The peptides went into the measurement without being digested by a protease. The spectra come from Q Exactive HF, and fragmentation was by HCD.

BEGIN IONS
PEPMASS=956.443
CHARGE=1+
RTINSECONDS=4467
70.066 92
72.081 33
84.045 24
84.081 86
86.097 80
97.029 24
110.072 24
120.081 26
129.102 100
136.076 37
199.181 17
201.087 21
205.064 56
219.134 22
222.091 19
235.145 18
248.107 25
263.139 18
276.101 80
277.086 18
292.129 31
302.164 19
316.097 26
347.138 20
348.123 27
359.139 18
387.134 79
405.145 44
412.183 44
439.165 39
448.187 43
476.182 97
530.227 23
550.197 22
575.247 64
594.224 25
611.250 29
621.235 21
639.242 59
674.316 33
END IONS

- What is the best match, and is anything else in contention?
  AEM[Oxidation]GAYVSL, firm

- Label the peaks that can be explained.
  * 72.08 = imm(V)
* 84.05 = imm(E-H2O)
* 86.10 = imm(L/I)
* 136.08 = imm(Y)
* 201.09 = b2
* 219.13 = y2
* 276.10 = M[Oxidation]GA internal
* 292.13 = GAY internal
* 348.12 = b3
* 387.13 = b4-H2O
* 405.15 = b4
* 412.18 = b5-CH4SO
* 439.17 = M[Oxidation]GAY internal
* 448.19 = a5
* 476.18 = b5
* 575.25 = b6-CH4SO
* 611.25 = a6
* 621.24 = b6-H2O
* 639.24 = b6
* 674.32 = b7-CH4SO

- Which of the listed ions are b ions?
  b2, b3, b4, b5 and b6.

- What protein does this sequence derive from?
  Eukaryotic translation initiation factor 2 subunit 1 (EIF2S1, P05198), residues 28 to 36.

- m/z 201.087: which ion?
  m/z 201.087 is assigned as b2, that is, the first 2 residues (AE), charge 1+.